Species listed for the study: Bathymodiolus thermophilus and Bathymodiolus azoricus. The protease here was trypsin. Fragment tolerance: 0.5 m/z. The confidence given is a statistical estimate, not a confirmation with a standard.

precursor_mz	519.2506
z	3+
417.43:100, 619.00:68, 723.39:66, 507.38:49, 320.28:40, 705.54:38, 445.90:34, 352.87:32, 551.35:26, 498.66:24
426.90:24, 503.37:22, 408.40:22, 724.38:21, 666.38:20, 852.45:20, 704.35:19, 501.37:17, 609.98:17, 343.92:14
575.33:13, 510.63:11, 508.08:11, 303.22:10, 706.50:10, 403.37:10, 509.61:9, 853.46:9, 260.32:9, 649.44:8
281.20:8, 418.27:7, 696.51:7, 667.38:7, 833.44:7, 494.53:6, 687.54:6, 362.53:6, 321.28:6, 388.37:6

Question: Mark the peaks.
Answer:
260.32 → y2
388.37 → y3
551.35 → y4
666.38 → y5
723.39 → y6
362.53 → y6^2+
852.45 → y7
426.90 → y7^2+
619.00 → y11^2+
320.28 → b2
575.33 → b5
704.35 → b6
352.87 → b6^2+
833.44 → b7
417.43 → b7^2+
445.90 → b8^2+
503.37 → b9^2+
705.54 → b12^2+
609.98 → y11-H2O^2+
303.22 → b2-NH3
343.92 → b6-H2O^2+
408.40 → b7-H2O^2+
696.51 → b12-H2O^2+
667.38 → y5 13C
724.38 → y6 13C
853.46 → y7 13C

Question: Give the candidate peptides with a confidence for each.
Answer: YRPGTEEGDYQIK
Chance of being right: 0.99

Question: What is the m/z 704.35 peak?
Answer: m/z 704.35 is identified as b6, representing the first 6 residues (YRPGTE), charge 1+.

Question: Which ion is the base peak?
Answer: m/z 417.43 is assigned as b7^2+, that is, the first 7 residues (YRPGTEE), charge 2+.

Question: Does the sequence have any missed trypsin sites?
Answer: Missed cleavages: none.